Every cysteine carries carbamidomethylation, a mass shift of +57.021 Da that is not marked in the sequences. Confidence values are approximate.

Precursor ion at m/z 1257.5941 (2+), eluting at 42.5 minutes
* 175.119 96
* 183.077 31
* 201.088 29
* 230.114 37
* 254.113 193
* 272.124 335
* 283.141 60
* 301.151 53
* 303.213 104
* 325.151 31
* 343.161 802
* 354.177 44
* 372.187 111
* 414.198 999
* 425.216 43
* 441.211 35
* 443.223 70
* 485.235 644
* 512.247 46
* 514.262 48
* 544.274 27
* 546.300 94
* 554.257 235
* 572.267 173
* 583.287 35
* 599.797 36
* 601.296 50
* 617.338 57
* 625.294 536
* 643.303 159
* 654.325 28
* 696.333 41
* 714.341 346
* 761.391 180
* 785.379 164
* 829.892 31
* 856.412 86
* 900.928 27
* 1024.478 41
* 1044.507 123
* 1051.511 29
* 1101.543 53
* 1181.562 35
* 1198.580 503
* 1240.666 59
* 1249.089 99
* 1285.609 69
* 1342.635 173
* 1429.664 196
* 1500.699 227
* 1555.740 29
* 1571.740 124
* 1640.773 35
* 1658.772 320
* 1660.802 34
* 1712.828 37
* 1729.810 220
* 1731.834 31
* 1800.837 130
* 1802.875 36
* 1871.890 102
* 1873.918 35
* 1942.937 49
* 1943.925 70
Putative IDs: {"(+42.01)-ASAAAASAAAASAASGSPGPGEGSAGGEKR": "99%"}
PTMs: acetylation on the N-terminus | Error: -0.2 ppm | Matched intensity: 89% | Bond coverage: 22 of 29 | Precursor neutral mass: 2513.174 Da
Ion assignments:
175.119  y1
183.077  b2-H2O
201.088  b2
230.114  SAA internal
254.113  b3-H2O
272.124  b3
301.151  SAAA internal
303.213  y2
325.151  b4-H2O
343.161  b4
372.187  GGEK internal
414.198  b5
485.235  b6
544.274  a7
546.300  y5
554.257  b7-H2O
572.267  b7
617.338  y6
625.294  b8-H2O
643.303  b8
696.333  b9-H2O
714.341  b9
761.391  y8
785.379  b10
829.892  y19++
856.412  b11
900.928  y21++
1044.507  y11
1181.562  y13-NH3
1198.580  y13
1249.089  p-NH3++
1285.609  y14
1342.635  y15
1429.664  y16
1500.699  y17
1571.740  y18
1640.773  y19-H2O
1658.772  y19
1729.810  y20
1800.837  y21
1871.890  y22

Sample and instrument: Organism of origin: Homo sapiens. The sample: clinical group: histologically normal; time: fetal; material: ovary; extract: basic reversed-phase peptide fractionation; method: basic reversed-phase fractionation, LTQ Orbitrap Elite; fraction: 13. Fragmentation | HCD.